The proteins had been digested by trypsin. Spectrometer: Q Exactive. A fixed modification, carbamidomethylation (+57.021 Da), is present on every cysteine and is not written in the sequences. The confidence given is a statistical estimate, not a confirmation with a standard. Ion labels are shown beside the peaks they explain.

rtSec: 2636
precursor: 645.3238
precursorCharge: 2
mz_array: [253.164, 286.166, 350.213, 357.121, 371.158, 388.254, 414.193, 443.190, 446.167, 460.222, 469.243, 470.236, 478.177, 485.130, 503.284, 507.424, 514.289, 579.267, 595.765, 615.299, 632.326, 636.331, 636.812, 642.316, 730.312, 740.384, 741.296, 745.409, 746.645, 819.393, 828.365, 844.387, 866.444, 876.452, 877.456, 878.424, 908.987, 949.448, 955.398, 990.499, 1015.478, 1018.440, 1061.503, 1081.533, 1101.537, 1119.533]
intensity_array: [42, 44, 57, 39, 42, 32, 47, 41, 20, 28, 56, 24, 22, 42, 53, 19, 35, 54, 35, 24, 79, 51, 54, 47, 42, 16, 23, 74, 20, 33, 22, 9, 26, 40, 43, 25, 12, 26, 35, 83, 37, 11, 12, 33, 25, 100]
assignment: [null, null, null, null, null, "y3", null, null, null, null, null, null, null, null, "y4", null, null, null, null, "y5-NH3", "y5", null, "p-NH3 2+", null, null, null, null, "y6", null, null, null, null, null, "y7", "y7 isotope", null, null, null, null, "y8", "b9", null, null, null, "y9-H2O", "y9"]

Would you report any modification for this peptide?
The answer is no.

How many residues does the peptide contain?
Residues: 11.

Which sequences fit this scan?
AVENMIEDLQK - 99%

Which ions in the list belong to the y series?
y3, y4, y5, y6, y7, y8 and y9.

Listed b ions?
b9.

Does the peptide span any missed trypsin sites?
None present.

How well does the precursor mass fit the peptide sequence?
By calculation the m/z is 645.3239, which means an error of -0.2 ppm.